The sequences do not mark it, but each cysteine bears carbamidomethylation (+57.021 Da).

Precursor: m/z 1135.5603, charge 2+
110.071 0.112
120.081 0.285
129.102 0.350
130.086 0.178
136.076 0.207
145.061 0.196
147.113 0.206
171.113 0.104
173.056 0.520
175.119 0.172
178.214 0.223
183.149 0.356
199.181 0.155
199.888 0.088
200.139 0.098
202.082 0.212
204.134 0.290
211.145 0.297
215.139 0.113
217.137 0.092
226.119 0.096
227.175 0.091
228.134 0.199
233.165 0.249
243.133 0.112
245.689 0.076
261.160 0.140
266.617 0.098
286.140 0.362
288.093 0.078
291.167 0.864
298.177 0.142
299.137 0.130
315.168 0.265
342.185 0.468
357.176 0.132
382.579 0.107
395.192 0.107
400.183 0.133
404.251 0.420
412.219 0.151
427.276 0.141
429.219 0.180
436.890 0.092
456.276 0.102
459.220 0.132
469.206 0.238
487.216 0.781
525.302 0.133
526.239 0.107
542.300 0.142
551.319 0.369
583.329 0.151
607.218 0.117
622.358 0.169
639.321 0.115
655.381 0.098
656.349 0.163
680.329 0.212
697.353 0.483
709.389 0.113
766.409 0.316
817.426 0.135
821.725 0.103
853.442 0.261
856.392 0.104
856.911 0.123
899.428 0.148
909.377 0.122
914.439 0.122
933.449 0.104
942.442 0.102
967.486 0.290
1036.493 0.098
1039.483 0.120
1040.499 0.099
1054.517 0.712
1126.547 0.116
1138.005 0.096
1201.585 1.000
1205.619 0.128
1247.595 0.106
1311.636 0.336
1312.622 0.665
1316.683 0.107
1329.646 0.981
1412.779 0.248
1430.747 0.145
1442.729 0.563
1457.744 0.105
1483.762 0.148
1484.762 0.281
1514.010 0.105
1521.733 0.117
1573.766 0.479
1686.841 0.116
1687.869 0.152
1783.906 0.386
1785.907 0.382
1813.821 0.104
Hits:
1. [Acetyl]-EIN[Deamidated]SPIMIQFSNSGSAFISGK (confident)
Modifications: acetylation on the N-terminus and deamidation on N3; Calculated mass: 2269.0936 Da; Cleavages seen: 17 of 20; Measured neutral mass: 2269.106 Da; Stretches of unproven order: E1-S4
Marked peaks: y12 at 1201.585, y13 at 1329.646, y3 at 291.167, y11 at 1054.517, y13-NH3 at 1312.622, y14 at 1442.729, y15 at 1573.766, internal PIM at 342.185, y4 at 404.251, y17 at 1783.906, y5 at 551.319, internal PI-CO at 183.149, y1-H2O at 129.102, y13-H2O at 1311.636, y8 at 766.409, internal PI at 211.145, y2 at 204.134, y10 at 967.486, imm(F) at 120.081, y9 at 853.442, internal FI-CO at 233.165, internal SN at 202.082, y1 at 147.113, internal SG at 145.061, internal SPIM at 429.219, y1-NH3 at 130.086, y6 at 622.358, y16 M+1 at 1687.869, internal PIMIQ at 583.329, internal SPI at 298.177, internal FI at 261.160, y16 at 1686.841, precursor-H2O++ at 1126.547, y7 at 709.389

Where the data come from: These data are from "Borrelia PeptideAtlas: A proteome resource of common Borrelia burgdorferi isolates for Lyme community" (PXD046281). Source species: Borreliella burgdorferi. Experimental condition: run type: fraction series; strain: B31-5A4; extract: total proteome, high pH reversed-phase fractionation; fraction: fraction 9.